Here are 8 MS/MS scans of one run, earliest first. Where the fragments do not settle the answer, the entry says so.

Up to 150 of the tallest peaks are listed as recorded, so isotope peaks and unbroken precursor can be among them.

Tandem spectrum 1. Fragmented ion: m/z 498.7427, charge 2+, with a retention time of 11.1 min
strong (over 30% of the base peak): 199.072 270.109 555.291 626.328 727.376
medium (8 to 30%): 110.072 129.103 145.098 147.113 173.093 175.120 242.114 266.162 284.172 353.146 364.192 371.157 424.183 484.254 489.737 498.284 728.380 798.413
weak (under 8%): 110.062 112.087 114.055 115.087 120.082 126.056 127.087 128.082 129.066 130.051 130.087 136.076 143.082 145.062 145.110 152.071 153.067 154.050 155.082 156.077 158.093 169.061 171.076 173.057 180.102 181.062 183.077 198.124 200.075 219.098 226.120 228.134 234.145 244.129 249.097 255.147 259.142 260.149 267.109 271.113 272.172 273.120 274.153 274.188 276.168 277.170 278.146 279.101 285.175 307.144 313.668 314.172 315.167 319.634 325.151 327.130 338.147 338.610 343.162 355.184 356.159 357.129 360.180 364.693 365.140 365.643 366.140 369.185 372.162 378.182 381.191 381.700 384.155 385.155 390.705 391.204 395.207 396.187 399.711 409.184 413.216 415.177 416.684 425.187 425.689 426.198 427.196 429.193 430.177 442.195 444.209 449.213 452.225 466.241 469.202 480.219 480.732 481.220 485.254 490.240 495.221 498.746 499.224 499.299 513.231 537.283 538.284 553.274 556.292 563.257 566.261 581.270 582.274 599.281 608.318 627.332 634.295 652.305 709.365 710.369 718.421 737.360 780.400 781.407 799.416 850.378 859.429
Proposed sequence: S(-18.01)EATAAAEHK
Reliability: weak, 60%
Runners-up: SE(-18.01)ATAAAEHK (very weak, 30%)
Organism: Homo sapiens | Neutral mass: 995.471 Da
Annotated peaks (top candidate):
- 110.072: imm H
- 115.087: internal AA-CO
- 129.103: y1-H2O
- 130.087: y1-NH3
- 143.082: internal AA
- 145.098: internal AT-CO
- 147.113: y1
- 155.082: internal AT-H2O
- 171.076: a2
- 173.093: internal AT
- 181.062: b2-H2O
- 199.072: b2
- 200.075: b2 M+1
- 226.120: internal ATA-H2O
- 242.114: a3
- 244.129: internal ATA
- 249.097: internal EH-H2O
- 266.162: y2-H2O
- 267.109: internal EH
- 270.109: b3
- 271.113: b3 M+1
- 278.146: y5^2
- 284.172: y2
- 285.175: y2 M+1
- 313.668: y6^2
- 314.172: y6^2 M+1
- 315.167: internal ATAA
- 338.147: internal AEH
- 343.162: a4
- 353.146: b4-H2O
- 355.184: y7-H2O^2
- 364.192: y7^2
- 364.693: y7^2 M+1
- 371.157: b4
- 372.162: b4 M+1
- 390.705: y8-H2O^2
- 391.204: y8-H2O^2 M+1
- 395.207: y3-H2O
- 396.187: y3-NH3
- 399.711: y8^2
- 409.184: internal AAEH
- 413.216: y3
- 416.684: b9-H2O^2
- 424.183: b5-H2O
- 425.187: b5-H2O M+1
- 442.195: b5
- 466.241: y4-H2O
- 484.254: y4
- 485.254: y4 M+1
- 489.737: p-H2O^2
- 490.240: p-H2O^2 M+1
- 495.221: b6-H2O
- 498.746: p^2
- 513.231: b6
- 537.283: y5-H2O
- 538.284: y5-H2O M+1
- 555.291: y5
- 556.292: y5 M+1
- 566.261: b7-H2O
- 608.318: y6-H2O
- 626.328: y6
- 627.332: y6 M+1
- 709.365: y7-H2O
- 710.369: y7-H2O M+1
- 727.376: y7
- 728.380: y7 M+1
- 780.400: y8-H2O
- 781.407: y8-H2O M+1
- 798.413: y8
- 799.416: y8 M+1
- 850.378: b9

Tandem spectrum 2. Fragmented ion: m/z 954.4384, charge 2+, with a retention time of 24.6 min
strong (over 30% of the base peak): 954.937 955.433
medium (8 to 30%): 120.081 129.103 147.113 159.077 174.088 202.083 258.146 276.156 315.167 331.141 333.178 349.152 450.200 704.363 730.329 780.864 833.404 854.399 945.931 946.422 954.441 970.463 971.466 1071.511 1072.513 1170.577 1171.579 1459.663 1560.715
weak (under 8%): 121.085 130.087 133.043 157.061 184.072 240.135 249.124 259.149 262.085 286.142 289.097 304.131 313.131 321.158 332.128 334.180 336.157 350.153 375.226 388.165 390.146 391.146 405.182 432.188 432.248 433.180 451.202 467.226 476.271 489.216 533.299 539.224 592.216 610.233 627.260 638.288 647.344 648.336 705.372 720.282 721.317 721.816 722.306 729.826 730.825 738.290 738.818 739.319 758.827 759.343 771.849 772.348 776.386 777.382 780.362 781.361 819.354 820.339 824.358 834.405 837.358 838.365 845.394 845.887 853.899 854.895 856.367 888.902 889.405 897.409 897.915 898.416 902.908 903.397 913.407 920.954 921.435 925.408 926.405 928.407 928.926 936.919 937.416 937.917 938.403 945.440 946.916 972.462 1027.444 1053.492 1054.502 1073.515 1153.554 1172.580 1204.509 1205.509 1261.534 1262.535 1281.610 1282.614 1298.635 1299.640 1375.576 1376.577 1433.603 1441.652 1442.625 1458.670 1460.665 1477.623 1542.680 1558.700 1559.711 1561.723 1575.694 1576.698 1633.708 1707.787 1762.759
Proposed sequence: NSFTC(+57.02)QVTHEGNTVE(+57.02)K
Reliability: strong, 90%
Mods: carbamidomethylation on C5 and carbamidomethylation on E15 | Elemental formula: C78H122N24O30S | Mass error: +7.5 ppm | Neutral mass: 1906.862 Da
Annotated peaks:
- 120.081: imm F
- 121.085: imm F M+1
- 129.103: y1-H2O
- 130.087: y1-NH3
- 133.043: imm C(cam)
- 147.113: y1
- 174.088: a2
- 184.072: b2-H2O
- 202.083: b2
- 249.124: internal FT
- 258.146: internal VE(+57.02)-CO
- 259.149: internal VE(+57.02)-CO M+1
- 262.085: internal TC(+57.02)
- 286.142: internal VE(+57.02)
- 289.097: internal C(+57.02)Q
- 315.167: y2-H2O
- 321.158: a3
- 331.141: b3-H2O
- 332.128: b3-NH3
- 333.178: y2
- 334.180: y2 M+1
- 336.157: internal SFT
- 349.152: b3
- 350.153: b3 M+1
- 388.165: internal C(+57.02)QV
- 390.146: internal TC(+57.02)Q
- 391.146: internal TC(+57.02)Q M+1
- 432.188: b4-H2O
- 432.248: y3
- 450.200: b4
- 451.202: b4 M+1
- 467.226: internal VTHE
- 489.216: internal TC(+57.02)QV
- 533.299: y4
- 592.216: b5-H2O
- 610.233: b5
- 647.344: y5
- 704.363: y6
- 705.372: y6 M+1
- 720.282: b6-H2O
- 721.317: y12-NH3^2
- 721.816: y12-NH3^2 M+1
- 738.290: b6
- 738.818: b13^2
- 771.849: y13-NH3^2
- 772.348: y13-NH3^2 M+1
- 780.362: y13^2
- 780.864: y13^2 M+1
- 781.361: y13^2 M+2
- 819.354: b7-H2O
- 820.339: b7-NH3
- 833.404: y7
- 834.405: y7 M+1
- 837.358: b7
- 838.365: b7 M+1
- 845.394: y14-NH3^2
- 853.899: y14^2
- 888.902: y15-NH3^2
- 889.405: y15-NH3^2 M+1
- 897.409: y15^2
- 938.403: b8
- 945.440: p-H2O^2
- 945.931: p-NH3^2
- 954.441: p^2
- 970.463: y8
- 971.466: y8 M+1
- 972.462: y8 M+2
- 1053.492: y9-H2O
- 1054.502: y9-H2O M+1
- 1071.511: y9
- 1072.513: y9 M+1
- 1073.515: y9 M+2
- 1153.554: y10-NH3
- 1170.577: y10
- 1171.579: y10 M+1
- 1172.580: y10 M+2
- 1204.509: b10
- 1205.509: b10 M+1
- 1261.534: b11
- 1262.535: b11 M+1
- 1281.610: y11-NH3
- 1282.614: y11-NH3 M+1
- 1298.635: y11
- 1299.640: y11 M+1
- 1375.576: b12
- 1376.577: b12 M+1
- 1441.652: y12-NH3
- 1458.670: y12
- 1459.663: y12 M+1
- 1460.665: y12 M+2
- 1542.680: y13-NH3
- 1559.711: y13
- 1560.715: y13 M+1
- 1561.723: y13 M+2
- 1575.694: b14

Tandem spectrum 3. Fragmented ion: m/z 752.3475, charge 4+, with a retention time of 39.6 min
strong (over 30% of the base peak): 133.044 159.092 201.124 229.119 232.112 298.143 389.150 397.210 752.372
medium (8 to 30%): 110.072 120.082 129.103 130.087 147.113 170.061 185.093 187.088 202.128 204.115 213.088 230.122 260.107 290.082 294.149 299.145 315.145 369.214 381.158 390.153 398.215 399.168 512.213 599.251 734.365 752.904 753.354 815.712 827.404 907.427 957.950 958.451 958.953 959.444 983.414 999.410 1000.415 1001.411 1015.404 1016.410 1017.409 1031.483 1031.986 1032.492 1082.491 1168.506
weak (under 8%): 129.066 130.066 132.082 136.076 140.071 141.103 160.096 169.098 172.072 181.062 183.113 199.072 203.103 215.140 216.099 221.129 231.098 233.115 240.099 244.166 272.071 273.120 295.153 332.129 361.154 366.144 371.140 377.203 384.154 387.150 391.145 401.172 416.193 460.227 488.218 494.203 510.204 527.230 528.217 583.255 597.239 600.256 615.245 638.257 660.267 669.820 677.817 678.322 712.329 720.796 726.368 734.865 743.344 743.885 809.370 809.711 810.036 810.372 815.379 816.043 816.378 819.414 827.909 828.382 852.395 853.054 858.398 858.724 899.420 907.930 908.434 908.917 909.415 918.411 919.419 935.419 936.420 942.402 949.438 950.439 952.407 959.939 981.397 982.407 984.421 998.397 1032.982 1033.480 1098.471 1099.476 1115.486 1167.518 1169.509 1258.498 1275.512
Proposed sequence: ETWQQGNTFTC(+57.02)SVLHEGLHNH(+15.99)HTEK
Reliability: very weak, 10%
Runners-up: ETWQQGNTFTC(+57.02)SVLHEGLHNHH(+15.99)TEK (very weak, 10%); ETWQQGNTFTC(+57.02)SVLHEGLH(+15.99)NHHTEK (very weak, 10%)
Neutral mass: 3005.361 Da
Annotated peaks (top candidate):
- 110.072: imm H
- 120.082: imm F
- 129.103: y1-H2O
- 130.066: y2-NH3^2
- 130.087: y1-NH3
- 133.044: imm C(cam)
- 147.113: y1
- 159.092: imm W
- 160.096: imm W M+1
- 203.103: a2
- 213.088: b2-H2O
- 231.098: b2
- 273.120: internal GNT
- 377.203: y3
- 399.168: b3-H2O
- 416.193: internal TWQ
- 460.227: internal C(+57.02)SVL
- 510.204: internal TFTC(+57.02)
- 527.230: b4-H2O
- 528.217: b4-NH3
- 677.817: y11^2
- 678.322: y11^2 M+1
- 734.365: y12^2
- 734.865: y12^2 M+1
- 827.404: y14^2
- 827.909: y14^2 M+1
- 907.427: y15^2
- 907.930: y15^2 M+1
- 908.434: y15^2 M+2
- 918.411: y7
- 957.950: y16^2
- 958.451: y16^2 M+1
- 958.953: y16^2 M+2

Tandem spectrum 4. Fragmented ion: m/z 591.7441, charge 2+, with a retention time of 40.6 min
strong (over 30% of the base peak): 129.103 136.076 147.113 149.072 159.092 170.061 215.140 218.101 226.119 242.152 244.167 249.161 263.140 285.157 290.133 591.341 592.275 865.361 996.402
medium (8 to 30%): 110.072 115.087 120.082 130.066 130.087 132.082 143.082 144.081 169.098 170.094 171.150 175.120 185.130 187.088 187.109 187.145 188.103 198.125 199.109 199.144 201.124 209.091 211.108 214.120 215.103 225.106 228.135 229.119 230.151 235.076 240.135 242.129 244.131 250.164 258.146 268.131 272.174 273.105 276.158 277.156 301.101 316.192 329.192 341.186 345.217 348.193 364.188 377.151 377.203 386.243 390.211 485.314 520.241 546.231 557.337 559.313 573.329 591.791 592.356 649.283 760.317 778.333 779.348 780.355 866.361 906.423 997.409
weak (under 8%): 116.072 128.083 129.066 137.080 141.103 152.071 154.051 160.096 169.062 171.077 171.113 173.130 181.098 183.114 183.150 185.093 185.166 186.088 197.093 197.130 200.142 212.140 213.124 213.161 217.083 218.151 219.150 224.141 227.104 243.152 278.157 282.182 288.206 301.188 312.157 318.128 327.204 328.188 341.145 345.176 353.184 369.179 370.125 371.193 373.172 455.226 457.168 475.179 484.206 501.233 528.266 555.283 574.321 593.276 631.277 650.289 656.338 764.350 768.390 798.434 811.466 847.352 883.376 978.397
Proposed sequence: WMSEED(-18.01)FEK
Reliability: weak, 45%
Runners-up: WMSEEDFE(-18.01)K (weak, 45%)
Organism: Homo sapiens | Neutral mass: 1181.474 Da
Annotated peaks (top candidate):
- 120.082: imm F
- 129.103: y1-H2O
- 130.087: y1-NH3
- 147.113: y1
- 159.092: imm W
- 160.096: imm W M+1
- 258.146: y2-H2O
- 276.158: y2
- 290.133: a2
- 318.128: b2
- 520.241: y4
- 631.277: y5-H2O
- 649.283: y5
- 650.289: y5 M+1
- 760.317: y6-H2O
- 778.333: y6
- 847.352: y7-H2O
- 865.361: y7
- 866.361: y7 M+1
- 978.397: y8-H2O
- 996.402: y8
- 997.409: y8 M+1

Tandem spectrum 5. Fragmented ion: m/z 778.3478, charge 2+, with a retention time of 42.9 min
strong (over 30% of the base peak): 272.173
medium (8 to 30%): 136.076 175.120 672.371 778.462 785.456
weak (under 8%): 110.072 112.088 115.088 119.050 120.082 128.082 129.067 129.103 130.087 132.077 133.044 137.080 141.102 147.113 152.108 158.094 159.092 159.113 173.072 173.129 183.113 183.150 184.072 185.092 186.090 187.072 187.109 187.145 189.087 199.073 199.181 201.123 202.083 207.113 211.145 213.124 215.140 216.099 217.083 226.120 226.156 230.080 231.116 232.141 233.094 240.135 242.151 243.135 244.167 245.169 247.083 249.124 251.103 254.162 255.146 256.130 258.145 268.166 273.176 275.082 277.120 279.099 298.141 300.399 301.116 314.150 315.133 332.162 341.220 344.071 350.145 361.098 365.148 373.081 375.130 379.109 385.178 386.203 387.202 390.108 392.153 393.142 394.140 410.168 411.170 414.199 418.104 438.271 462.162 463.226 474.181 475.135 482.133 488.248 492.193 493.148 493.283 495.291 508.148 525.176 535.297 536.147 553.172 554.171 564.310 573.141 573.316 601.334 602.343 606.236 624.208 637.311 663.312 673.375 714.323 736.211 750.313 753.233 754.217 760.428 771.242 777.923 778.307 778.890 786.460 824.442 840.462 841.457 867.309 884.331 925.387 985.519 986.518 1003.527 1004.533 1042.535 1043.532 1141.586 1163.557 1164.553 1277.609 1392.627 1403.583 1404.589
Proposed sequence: YDNC(+57.02)W(+31.99)LALTDPR
Reliability: strong, 90%
Mods: carbamidomethylation on C4 and dioxidation on W5 | Elemental formula: C67H98N18O23S | Mass error: +2.4 ppm | Organism: Homo sapiens | Neutral mass: 1554.681 Da
Annotated peaks:
- 112.088: imm R-NH3
- 133.044: imm C(cam)
- 136.076: imm Y
- 137.080: imm Y M+1
- 158.094: y1-NH3
- 159.092: imm W
- 175.120: y1
- 187.145: internal LT-CO
- 189.087: internal TD-CO
- 199.073: internal TD-H2O
- 202.083: internal DN-CO
- 215.140: internal LT
- 217.083: internal TD
- 230.080: internal DN
- 251.103: a2
- 254.162: y2-H2O
- 255.146: y2-NH3
- 272.173: y2
- 273.176: y2 M+1
- 275.082: internal NC(+57.02)
- 279.099: b2
- 332.162: internal W(+31.99)L
- 365.148: a3
- 375.130: b3-H2O
- 379.109: internal C(+57.02)W(+31.99)
- 387.202: y3
- 390.108: internal DNC(+57.02)
- 393.142: b3
- 488.248: y4
- 492.193: internal C(+57.02)W(+31.99)L
- 525.176: a4
- 536.147: b4-NH3
- 553.172: b4
- 554.171: b4 M+1
- 601.334: y5
- 602.343: y5 M+1
- 606.236: internal NC(+57.02)W(+31.99)L
- 672.371: y6
- 673.375: y6 M+1
- 753.233: b5-H2O
- 754.217: b5-NH3
- 771.242: b5
- 785.456: y7
- 786.460: y7 M+1
- 867.309: b6-NH3
- 884.331: b6
- 985.519: y8-H2O
- 986.518: y8-H2O M+1
- 1003.527: y8
- 1004.533: y8 M+1
- 1163.557: y9
- 1164.553: y9 M+1
- 1277.609: y10
- 1392.627: y11

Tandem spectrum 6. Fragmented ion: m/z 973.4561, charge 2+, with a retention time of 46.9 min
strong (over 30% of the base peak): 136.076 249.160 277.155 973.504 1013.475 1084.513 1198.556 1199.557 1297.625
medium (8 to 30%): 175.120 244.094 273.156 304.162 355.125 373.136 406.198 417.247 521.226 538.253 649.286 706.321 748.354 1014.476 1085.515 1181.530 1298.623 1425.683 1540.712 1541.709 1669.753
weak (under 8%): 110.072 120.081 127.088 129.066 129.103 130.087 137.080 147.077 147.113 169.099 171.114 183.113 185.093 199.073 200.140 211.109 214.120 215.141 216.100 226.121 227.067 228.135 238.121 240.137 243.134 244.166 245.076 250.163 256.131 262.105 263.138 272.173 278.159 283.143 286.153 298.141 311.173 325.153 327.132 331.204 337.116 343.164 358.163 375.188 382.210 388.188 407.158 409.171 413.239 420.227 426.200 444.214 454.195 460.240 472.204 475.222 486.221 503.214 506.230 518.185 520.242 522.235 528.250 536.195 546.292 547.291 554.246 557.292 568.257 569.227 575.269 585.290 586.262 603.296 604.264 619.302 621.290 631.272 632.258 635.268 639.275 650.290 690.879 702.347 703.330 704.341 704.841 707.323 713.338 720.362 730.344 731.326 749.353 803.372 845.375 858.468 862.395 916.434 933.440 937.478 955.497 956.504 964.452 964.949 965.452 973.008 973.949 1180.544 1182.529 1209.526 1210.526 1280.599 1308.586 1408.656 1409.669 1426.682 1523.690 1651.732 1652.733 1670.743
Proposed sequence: YLEDQVNAD(-18.01)LPC(+57.02)EIER
Reliability: strong, 90%
Mods: dehydration on D9 and carbamidomethylation on C12 | Elemental formula: C83H128N22O30S | Mass error: +4.6 ppm | Organism: Homo sapiens | Neutral mass: 1944.898 Da
Annotated peaks:
- 136.076: imm Y
- 137.080: imm Y M+1
- 175.120: y1
- 183.113: internal D(-18.01)L-CO
- 200.140: internal QV-CO
- 211.109: internal D(-18.01)L
- 214.120: internal VN
- 215.141: internal LE-CO
- 216.100: internal DQ-CO
- 227.067: internal ED-H2O
- 228.135: internal QV
- 243.134: internal LE
- 244.094: internal DQ
- 245.076: internal ED
- 249.160: a2
- 250.163: a2 M+1
- 277.155: b2
- 278.159: b2 M+1
- 286.153: y2-H2O
- 304.162: y2
- 343.164: internal DQV
- 355.125: internal EDQ-H2O
- 358.163: internal LED
- 373.136: internal EDQ
- 388.188: b3-H2O
- 406.198: b3
- 417.247: y3
- 472.204: internal EDQV
- 486.221: internal LEDQ
- 503.214: b4-H2O
- 521.226: b4
- 522.235: b4 M+1
- 546.292: y4
- 547.291: y4 M+1
- 621.290: a5
- 631.272: b5-H2O
- 632.258: b5-NH3
- 649.286: b5
- 650.290: b5 M+1
- 704.341: y12-H2O^2
- 704.841: y12-H2O^2 M+1
- 706.321: y5
- 707.323: y5 M+1
- 720.362: a6
- 730.344: b6-H2O
- 731.326: b6-NH3
- 748.354: b6
- 749.353: b6 M+1
- 803.372: y6
- 845.375: b7-NH3
- 862.395: b7
- 933.440: b8
- 964.452: p-H2O^2
- 964.949: p-NH3^2
- 965.452: p-NH3^2 M+1
- 1013.475: y8
- 1014.476: y8 M+1
- 1084.513: y9
- 1085.515: y9 M+1
- 1180.544: y10-H2O
- 1181.530: y10-NH3
- 1182.529: y10-NH3 M+1
- 1198.556: y10
- 1199.557: y10 M+1
- 1280.599: y11-NH3
- 1297.625: y11
- 1298.623: y11 M+1
- 1408.656: y12-NH3
- 1409.669: y12-NH3 M+1
- 1425.683: y12
- 1426.682: y12 M+1
- 1523.690: y13-NH3
- 1540.712: y13
- 1541.709: y13 M+1
- 1651.732: y14-H2O
- 1652.733: y14-NH3
- 1669.753: y14
- 1670.743: y14 M+1

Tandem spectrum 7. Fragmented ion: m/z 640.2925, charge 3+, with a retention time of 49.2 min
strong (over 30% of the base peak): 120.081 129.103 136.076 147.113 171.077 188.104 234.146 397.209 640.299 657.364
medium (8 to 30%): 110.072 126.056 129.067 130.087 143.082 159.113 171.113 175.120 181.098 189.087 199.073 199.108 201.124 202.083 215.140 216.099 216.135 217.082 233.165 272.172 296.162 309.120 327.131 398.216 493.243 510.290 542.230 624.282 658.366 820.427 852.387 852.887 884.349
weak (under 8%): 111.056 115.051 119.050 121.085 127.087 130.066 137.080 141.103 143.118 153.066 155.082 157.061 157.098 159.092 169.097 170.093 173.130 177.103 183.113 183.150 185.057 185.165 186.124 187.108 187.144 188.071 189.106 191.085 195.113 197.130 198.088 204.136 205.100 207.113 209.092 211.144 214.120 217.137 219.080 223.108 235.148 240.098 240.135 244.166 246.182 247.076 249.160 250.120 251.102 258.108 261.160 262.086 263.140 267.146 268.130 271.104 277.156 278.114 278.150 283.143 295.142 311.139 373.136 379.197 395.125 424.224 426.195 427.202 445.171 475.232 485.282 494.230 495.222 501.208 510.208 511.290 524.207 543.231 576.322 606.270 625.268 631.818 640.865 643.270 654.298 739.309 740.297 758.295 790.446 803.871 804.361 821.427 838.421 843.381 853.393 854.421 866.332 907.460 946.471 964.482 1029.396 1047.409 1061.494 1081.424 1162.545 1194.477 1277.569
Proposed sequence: NTPPTMDTD(-18.01)GSYFLYSK
Reliability: very weak, 35%
Runners-up: NTPPT(-18.01)MDTDGSYFLYSK (very weak, 20%); NTPPTMD(-18.01)TDGSYFLYSK (very weak, 10%); NTPPTMDT(-18.01)DGSYFLYSK (very weak, 10%)
Neutral mass: 1917.856 Da
Annotated peaks (top candidate):
- 120.081: imm F
- 121.085: imm F M+1
- 129.103: y1-H2O
- 130.087: y1-NH3
- 136.076: imm Y
- 137.080: imm Y M+1
- 147.113: y1
- 188.104: a2
- 189.087: internal DT-CO
- 189.106: a2 M+1
- 195.113: internal PP
- 198.088: b2-H2O
- 199.073: b2-NH3
- 199.108: y3^2
- 216.099: b2
- 216.135: y2-H2O
- 217.082: internal DT
- 217.137: y2-H2O M+1
- 219.080: internal MD-CO
- 223.108: internal SY-CO
- 233.165: internal FL-CO
- 234.146: y2
- 235.148: y2 M+1
- 247.076: internal MD
- 249.160: internal LY-CO
- 251.102: internal SY
- 261.160: internal FL
- 277.156: internal LY
- 278.150: internal TPP-H2O
- 283.143: internal YF-CO
- 295.142: b3-H2O
- 296.162: internal TPP
- 311.139: internal YF
- 379.197: y3-H2O
- 397.209: y3
- 398.216: y3 M+1
- 424.224: internal YFL
- 427.202: internal PPTM
- 493.243: b5-H2O
- 494.230: b5-NH3
- 510.290: y4
- 511.290: y4 M+1
- 542.230: internal PPTMD
- 543.231: internal PPTMD M+1
- 624.282: b6-H2O
- 625.268: b6-NH3
- 657.364: y5
- 658.366: y5 M+1
- 739.309: b7-H2O
- 740.297: b7-NH3
- 820.427: y6
- 821.427: y6 M+1
- 843.381: y15-H2O^2
- 852.387: y15^2
- 852.887: y15^2 M+1
- 853.393: y15^2 M+2
- 907.460: y7
- 946.471: y8-H2O
- 964.482: y8
- 1061.494: y9
- 1081.424: b11-H2O
- 1162.545: y10
- 1277.569: y11

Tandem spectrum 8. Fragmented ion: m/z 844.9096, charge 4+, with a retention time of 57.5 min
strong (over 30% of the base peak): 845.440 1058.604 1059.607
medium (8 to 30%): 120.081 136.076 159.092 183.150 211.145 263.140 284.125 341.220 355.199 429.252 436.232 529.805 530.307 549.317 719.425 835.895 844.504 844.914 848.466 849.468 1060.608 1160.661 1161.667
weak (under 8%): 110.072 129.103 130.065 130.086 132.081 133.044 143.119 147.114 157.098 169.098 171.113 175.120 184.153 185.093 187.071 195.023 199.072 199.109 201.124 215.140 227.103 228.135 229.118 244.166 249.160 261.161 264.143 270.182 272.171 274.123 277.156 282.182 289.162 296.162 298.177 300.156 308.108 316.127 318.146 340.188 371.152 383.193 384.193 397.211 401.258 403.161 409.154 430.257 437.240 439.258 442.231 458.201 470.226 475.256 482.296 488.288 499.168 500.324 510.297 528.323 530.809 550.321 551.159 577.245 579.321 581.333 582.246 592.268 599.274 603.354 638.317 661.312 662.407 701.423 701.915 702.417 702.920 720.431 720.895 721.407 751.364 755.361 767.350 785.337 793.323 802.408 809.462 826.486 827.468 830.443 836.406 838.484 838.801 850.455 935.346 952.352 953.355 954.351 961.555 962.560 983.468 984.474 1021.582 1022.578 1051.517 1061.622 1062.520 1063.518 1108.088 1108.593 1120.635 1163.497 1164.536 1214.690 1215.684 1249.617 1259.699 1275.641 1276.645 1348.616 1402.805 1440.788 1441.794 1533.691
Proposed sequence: FC(+57.02)TPASQ(+0.98)C(+57.02)PIIDAAWESPEGVPIEGIIFGGR isolated at M+1
Reliability: strong, 90%
Mods: carbamidomethylation on C2, deamidation on Q7 and carbamidomethylation on C8 | Elemental formula: C151H227N37O47S2 | Organism: Homo sapiens | Neutral mass: 3375.609 Da (M+1 peak)
Annotated peaks:
- 120.081: imm F
- 133.044: imm C(cam)
- 159.092: imm W
- 175.120: y1
- 284.125: internal PEG
- 289.162: y3
- 300.156: internal IDA
- 308.108: b2
- 340.188: internal PIE
- 383.193: internal PEGV
- 384.193: internal PEGV M+1
- 397.211: internal PIEG
- 403.161: internal WES
- 409.154: b3
- 436.232: y4
- 437.240: y4 M+1
- 439.258: internal PIID
- 510.297: internal PIIDA
- 529.805: y10^2
- 530.307: y10^2 M+1
- 530.809: y10^2 M+2
- 549.317: y5
- 550.321: y5 M+1
- 577.245: b5
- 581.333: internal PIIDAA
- 662.407: y6
- 719.425: y7
- 720.431: y7 M+1
- 720.895: y14^2
- 793.323: b7
- 848.466: y8
- 849.468: y8 M+1
- 935.346: b8-H2O
- 953.355: b8
- 954.351: b8 M+1
- 961.555: y9
- 962.560: y9 M+1
- 1058.604: y10
- 1059.607: y10 M+1
- 1060.608: y10 M+2
- 1163.497: b10
- 1214.690: y12
- 1215.684: y12 M+1
- 1440.788: y14
- 1441.794: y14 M+1
- 1533.691: b14

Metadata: The sample material stems from Homo sapiens. enzyme=trypsin. Instrument and fragmentation method: Q Exactive, HCD.